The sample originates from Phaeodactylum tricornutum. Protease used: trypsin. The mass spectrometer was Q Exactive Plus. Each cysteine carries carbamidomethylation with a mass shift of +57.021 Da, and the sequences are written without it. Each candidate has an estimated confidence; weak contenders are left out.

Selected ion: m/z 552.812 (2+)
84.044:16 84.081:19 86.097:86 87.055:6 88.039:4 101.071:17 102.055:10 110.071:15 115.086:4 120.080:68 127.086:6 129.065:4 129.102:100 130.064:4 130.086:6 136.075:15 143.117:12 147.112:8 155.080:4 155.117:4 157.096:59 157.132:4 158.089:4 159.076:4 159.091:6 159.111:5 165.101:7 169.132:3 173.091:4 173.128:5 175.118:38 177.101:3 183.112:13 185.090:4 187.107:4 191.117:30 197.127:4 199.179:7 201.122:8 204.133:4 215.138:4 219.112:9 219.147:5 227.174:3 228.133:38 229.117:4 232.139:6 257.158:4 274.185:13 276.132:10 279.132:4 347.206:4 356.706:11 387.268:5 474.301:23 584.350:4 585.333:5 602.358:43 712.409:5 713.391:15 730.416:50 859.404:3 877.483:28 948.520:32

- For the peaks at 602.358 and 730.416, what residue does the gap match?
  The gap comes to 128.058. The residue that fits is glutamine (Q), residue mass 128.059.

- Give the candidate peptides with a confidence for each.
  GVAFQQSIVR
ID confidence: very strong

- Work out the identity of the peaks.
  imm(Q-NH3) at 84.044, imm(L/I) at 86.097, imm(Q) at 101.071, imm(F) at 120.080, a2 at 129.102, b2 at 157.096, y1-NH3 at 158.089, internal-SI-CO at 173.128, y1 at 175.118, internal-SI-H2O at 183.112, internal-AF-CO at 191.117, internal-SI at 201.122, internal-AF at 219.112, b3 at 228.133, y2-NH3 at 257.158, y2 at 274.185, internal-FQ at 276.132, y6-H2O^2 at 356.706, y3 at 387.268, y4 at 474.301, y5-H2O at 584.350, y5-NH3 at 585.333, y5 at 602.358, y6-H2O at 712.409, y6-NH3 at 713.391, y6 at 730.416, y7 at 877.483, y8 at 948.520

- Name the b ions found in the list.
  b2 and b3.

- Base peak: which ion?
  It is a2 at m/z 129.102: the first 2 residues (GV), charge 1+, minus CO.

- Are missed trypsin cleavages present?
  Missed sites: 0.